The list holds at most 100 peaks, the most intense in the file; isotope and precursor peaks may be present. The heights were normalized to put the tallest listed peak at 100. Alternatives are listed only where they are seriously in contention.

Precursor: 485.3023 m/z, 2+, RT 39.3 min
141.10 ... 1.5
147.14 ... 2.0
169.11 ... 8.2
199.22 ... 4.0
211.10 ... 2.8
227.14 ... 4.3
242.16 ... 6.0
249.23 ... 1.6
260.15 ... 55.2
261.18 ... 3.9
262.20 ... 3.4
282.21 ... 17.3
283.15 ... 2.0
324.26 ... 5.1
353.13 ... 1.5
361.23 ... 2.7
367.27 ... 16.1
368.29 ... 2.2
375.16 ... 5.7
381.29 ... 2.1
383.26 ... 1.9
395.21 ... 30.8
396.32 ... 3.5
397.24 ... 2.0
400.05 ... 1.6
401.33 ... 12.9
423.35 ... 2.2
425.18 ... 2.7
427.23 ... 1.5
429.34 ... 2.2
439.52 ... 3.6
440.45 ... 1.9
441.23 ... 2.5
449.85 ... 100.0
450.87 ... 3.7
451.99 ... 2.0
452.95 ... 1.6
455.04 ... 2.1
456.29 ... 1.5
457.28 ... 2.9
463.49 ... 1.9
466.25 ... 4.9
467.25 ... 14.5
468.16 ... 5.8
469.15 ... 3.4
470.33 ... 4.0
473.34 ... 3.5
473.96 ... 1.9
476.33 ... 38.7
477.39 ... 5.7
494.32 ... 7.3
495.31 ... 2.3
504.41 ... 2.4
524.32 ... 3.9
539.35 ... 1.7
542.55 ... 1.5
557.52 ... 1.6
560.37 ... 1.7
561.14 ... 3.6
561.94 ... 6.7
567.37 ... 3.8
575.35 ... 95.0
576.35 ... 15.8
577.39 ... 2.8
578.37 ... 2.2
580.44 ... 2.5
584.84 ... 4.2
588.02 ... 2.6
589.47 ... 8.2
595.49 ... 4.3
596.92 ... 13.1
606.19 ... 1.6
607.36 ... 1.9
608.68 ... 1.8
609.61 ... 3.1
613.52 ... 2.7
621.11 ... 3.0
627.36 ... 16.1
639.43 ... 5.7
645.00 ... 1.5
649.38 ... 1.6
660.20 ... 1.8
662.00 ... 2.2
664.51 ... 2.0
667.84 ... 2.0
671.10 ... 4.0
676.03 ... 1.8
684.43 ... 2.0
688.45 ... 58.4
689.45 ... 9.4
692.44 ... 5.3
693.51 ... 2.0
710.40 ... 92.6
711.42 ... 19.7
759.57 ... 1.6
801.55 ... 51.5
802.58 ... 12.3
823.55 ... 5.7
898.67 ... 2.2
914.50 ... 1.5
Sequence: APLIVTDIK 99%
Formula: C45H80N10O13 | Theoretical neutral mass: 968.5906 Da | Mass error: -0.6 ppm | Share of listed intensity explained: 70% | Backbone bonds with an ion: 8 of 8 | Precursor neutral mass: 968.590 Da | Stretches of unproven order: none
Fragment ions: y2 +IK at 260.15, y3 +D at 375.16, y5 +VT at 575.35, y6 +I at 688.45, y7 +L at 801.55, y7²⁺ at 401.33, y8 +P at 898.67, y8²⁺ at 449.85, b2 +AP at 169.11, b3 +L at 282.21, b4 +I at 395.21, b5 +V at 494.32, b6 +T at 595.49, b7 +D at 710.40, b8 +I at 823.55, y2-H2O at 242.16, b7-H2O at 692.44, a4 at 367.27, a6 at 567.37, b4 isotope at 396.32, b5 isotope at 495.31, y5 isotope at 576.35, y6 isotope at 689.45, b7-H2O isotope at 693.51, b7 isotope at 711.42, y7 isotope at 802.58

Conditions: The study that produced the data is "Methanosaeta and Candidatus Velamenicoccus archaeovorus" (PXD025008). The digest was prepared with trypsin. Measured on LTQ Orbitrap Velos (CID). Fragments were measured at unit resolution, so match them within 0.5 m/z.